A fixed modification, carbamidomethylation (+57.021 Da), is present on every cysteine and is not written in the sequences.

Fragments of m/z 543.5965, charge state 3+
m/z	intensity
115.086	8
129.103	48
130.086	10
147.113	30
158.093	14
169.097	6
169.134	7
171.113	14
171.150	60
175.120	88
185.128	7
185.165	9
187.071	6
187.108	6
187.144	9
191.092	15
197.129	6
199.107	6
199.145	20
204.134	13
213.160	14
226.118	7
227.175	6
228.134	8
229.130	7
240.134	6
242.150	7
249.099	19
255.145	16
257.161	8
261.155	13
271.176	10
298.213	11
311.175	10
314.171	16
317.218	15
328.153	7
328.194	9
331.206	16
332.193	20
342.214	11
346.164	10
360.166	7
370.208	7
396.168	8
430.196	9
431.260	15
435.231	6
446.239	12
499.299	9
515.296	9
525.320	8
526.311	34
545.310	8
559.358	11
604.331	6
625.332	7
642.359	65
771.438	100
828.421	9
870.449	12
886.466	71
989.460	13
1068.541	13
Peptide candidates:
- AHHPDGSVGEPVDGVR (highly likely)
Modified residues: none
Calculated monoisotopic mass: 1627.7703 Da
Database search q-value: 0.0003
Protein match: Phenolphthiocerol synthesis polyketide synthase type I Pks15/1 (SRIMR7_01695, A0ABY3YX70)
Measured neutral mass: 1627.768 Da
Fragment assignments:
y1: 175.12
y3: 331.21
y4: 446.24
y5: 545.31
y6: 642.36
y8: 828.42
b3: 346.16
y1-NH3: 158.09
y2-NH3: 257.16
y6-NH3: 625.33
b2-H2O: 191.09
b3-H2O: 328.15

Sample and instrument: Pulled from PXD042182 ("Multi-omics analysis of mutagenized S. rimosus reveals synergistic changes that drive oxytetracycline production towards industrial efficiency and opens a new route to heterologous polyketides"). Sampled organism(s): Streptomyces rimosus subsp. rimosus. Digestion enzyme: trypsin. Which instrument? Q Exactive HF. The peak lists were processed by MaxQuant, which moves fragments of known charge to their 1+ m/z.